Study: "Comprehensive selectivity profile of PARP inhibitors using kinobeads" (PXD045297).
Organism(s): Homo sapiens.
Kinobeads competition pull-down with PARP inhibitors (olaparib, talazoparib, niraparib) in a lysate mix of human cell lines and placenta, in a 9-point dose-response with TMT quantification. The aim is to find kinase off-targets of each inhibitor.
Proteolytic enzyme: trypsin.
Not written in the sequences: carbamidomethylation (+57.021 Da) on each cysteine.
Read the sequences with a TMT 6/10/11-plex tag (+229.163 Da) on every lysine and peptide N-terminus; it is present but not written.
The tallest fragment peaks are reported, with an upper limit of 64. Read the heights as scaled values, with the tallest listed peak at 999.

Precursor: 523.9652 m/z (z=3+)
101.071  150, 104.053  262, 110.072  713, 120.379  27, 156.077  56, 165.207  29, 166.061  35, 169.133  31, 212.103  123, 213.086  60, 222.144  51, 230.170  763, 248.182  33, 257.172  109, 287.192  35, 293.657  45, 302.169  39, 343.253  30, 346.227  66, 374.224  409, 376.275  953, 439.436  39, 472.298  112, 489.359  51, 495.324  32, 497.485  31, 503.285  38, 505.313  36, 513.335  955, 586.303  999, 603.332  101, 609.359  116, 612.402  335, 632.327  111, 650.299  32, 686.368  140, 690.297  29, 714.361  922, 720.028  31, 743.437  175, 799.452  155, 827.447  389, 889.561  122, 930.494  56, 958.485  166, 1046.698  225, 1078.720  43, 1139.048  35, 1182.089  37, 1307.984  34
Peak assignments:
- y1, 376.275
- y2, 513.335
- y2++, 257.172
- y3, 612.402
- y4, 743.437
- b1, 287.192
- b2, 374.224
- b4, 586.303
- b5, 714.361
- b6, 827.447
- b7, 958.485
- y2-H2O, 495.324
- a2, 346.227
- a5, 686.368
- a6, 799.452
- a7, 930.494
- internal PD, 213.086
- imm Q, 101.071
- imm M, 104.053
- imm H, 110.072
- whole tag, 230.170
Assignment: GSPDQLMVHK
Estimated probability: 99%
PTMs: only the fixed ones
Formula: C63[13C]8H118N16[15N]2O19S
Precursor error: -0.8 ppm
Bond coverage: 8 of 9
Organism: Homo sapiens
Cleavage: one end was not made by the enzyme